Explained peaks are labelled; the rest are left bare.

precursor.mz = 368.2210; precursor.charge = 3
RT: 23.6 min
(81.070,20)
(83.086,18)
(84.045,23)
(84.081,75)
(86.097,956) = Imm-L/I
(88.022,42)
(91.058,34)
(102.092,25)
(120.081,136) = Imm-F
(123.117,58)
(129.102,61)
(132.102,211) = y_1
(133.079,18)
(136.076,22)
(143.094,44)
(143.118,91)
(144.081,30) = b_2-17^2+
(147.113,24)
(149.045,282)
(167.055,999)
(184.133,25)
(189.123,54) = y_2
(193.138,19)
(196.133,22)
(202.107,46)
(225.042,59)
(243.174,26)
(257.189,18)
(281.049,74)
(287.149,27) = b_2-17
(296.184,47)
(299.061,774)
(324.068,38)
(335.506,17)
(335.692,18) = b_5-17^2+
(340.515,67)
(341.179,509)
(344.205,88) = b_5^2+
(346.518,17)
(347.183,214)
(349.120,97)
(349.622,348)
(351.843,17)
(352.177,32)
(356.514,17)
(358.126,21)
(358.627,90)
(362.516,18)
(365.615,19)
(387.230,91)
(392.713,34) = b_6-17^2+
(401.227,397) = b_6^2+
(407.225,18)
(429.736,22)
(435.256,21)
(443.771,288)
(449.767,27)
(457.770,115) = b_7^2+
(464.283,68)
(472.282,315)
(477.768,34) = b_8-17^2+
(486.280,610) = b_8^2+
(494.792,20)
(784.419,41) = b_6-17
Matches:
- FRNIRNLGI - 0.95
Formula: C49H83N17O12 | Calculated mass: 1101.6407 Da | Intensity explained: 34% | Backbone bonds with an ion: 4 of 8 | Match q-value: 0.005 | Source protein: tRNA (guanine(27)-N(2))-dimethyltransferase (TRMT1L, Q7Z2T5) | Taxon: Homo sapiens | Order not shown by the fragments: F1-R5

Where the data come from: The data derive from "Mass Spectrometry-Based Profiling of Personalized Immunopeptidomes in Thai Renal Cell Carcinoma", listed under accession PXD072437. Sample origin: Homo sapiens. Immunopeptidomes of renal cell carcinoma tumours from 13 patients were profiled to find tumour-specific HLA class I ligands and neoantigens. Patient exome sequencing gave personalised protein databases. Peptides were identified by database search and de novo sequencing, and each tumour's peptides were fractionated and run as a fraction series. Experimental condition: material: kidney tumour tissue; clinical group: renal cell carcinoma; extract: HLA class I immunopeptides (W6/32 immunoprecipitation); fraction: 4. Which protease was used? None; the peptides were measured undigested. The experiment used Q Exactive HF as its mass spectrometer.